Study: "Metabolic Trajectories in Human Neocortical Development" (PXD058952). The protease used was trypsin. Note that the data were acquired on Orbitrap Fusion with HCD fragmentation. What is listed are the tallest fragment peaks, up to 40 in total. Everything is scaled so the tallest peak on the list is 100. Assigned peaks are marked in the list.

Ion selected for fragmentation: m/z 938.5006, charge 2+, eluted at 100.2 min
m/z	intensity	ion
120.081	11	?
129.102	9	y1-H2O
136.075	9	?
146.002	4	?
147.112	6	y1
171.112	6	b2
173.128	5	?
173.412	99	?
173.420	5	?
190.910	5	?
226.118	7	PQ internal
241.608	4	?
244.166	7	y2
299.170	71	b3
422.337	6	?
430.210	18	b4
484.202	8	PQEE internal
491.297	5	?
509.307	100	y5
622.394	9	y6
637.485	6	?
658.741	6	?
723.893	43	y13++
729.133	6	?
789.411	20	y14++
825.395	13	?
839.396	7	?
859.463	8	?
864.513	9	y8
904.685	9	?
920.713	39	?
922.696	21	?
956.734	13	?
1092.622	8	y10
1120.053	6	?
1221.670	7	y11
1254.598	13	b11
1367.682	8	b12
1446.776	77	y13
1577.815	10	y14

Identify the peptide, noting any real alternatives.
1. VAQMPQEEVELLPPAPK | 99%